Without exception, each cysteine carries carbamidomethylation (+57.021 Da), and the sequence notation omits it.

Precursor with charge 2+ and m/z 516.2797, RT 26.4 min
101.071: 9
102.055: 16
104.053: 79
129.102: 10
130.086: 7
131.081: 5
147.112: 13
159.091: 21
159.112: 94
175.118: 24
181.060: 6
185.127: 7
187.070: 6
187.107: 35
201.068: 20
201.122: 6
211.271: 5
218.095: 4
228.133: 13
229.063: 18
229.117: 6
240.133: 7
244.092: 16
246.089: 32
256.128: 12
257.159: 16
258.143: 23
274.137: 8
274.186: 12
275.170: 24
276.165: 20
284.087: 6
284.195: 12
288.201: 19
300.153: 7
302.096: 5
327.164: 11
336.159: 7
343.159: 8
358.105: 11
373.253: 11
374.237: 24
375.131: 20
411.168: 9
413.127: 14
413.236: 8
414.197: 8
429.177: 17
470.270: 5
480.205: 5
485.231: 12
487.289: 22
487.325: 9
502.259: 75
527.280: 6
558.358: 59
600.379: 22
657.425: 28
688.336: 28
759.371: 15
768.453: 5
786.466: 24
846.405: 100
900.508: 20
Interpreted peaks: 147.112 (y1), 275.170 (y2), 374.237 (y3), 487.325 (y4), 558.358 (y5), 657.425 (y6), 786.466 (y7), 900.508 (y8), 246.089 (b2), 375.131 (b3), 129.102 (y1-H2O), 130.086 (y1-NH3), 257.159 (y2-H2O), 258.143 (y2-NH3), 768.453 (y7-H2O), 229.063 (b2-NH3), 358.105 (b3-NH3), 218.095 (a2), 284.195 (internal-VAL), 300.153 (internal-EVA), 343.159 (internal-NEV), 413.236 (internal-EVAL), 414.197 (internal-NEVA), 101.071 (Q immonium), 102.055 (E immonium), 104.053 (M immonium)
Best match: MNEVALVQK
Confidence: confident
PTMs: none; Mass error: -3.2 ppm; Bonds covered: 8 of 8; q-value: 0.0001; Protein match: Rootletin-like isoform X1 (LOC116290534, A0A6P8HCS5); Position in protein: 1085-1093; Measured neutral mass: 1030.545 Da; Termini: one end was not made by the enzyme

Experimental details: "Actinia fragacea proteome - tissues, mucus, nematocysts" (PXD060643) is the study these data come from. organism=Actinia fragacea. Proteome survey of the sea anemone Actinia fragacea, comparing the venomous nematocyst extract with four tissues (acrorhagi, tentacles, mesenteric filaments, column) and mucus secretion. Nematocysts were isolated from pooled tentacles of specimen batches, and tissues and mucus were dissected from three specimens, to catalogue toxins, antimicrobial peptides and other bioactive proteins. Experimental condition: extract: SDT buffer protein extract, trypsin digest. Proteins were subjected to digestion with trypsin. Fragment spectra were generated by HCD and measured on Q Exactive HF.